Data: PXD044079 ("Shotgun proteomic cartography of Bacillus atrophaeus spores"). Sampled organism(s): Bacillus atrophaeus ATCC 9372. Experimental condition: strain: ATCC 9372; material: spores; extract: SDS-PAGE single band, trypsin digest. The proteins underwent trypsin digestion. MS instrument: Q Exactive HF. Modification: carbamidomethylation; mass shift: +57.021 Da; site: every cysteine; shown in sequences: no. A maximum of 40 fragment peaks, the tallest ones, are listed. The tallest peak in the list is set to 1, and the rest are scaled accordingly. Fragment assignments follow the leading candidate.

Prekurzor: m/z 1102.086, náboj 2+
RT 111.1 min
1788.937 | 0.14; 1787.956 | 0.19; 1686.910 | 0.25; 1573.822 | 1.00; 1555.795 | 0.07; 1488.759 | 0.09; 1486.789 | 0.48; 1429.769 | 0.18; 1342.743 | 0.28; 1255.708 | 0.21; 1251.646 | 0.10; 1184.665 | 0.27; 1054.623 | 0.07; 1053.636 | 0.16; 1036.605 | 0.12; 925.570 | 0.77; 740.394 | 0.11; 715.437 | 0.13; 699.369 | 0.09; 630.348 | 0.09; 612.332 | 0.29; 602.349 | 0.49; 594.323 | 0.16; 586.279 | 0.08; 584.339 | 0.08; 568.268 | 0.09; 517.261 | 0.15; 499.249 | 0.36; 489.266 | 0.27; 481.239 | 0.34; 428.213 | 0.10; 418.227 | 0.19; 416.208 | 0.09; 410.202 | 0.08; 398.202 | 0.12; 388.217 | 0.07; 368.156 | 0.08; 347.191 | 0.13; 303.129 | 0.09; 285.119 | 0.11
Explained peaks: y3 at 347.191 | y4 at 418.227 | y5 at 489.266 | y6 at 602.349 | y7 at 715.437 | y9 at 925.570 | y10 at 1053.636 | y11 at 1184.665 | y12 at 1255.708 | y13 at 1342.743 | y14 at 1429.769 | y15 at 1486.789 | y16 at 1573.822 | y17 at 1686.910 | y18 at 1787.956 | b4 at 303.129 | b5 at 416.208 | b6 at 517.261 | b7 at 630.348 | y6-H2O at 584.339 | y10-NH3 at 1036.605 | y16-H2O at 1555.795 | b4-H2O at 285.119 | b5-H2O at 398.202 | b6-H2O at 499.249 | b7-H2O at 612.332 | b8-H2O at 699.369 | a5 at 388.217
Possible peptides:
- ASGSLTISGSSAMQPLILAAAEK | very high
Modified residues: none | Elemental formula: C94H163N25O33S | Calculated monoisotopic mass: 2202.1566 Da | Backbone bonds with an ion: 16 of 22 | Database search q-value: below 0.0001 | From protein: Phosphate-binding protein (BATR1942_10810, A0ABM5LZ73) | Position in protein: 42-64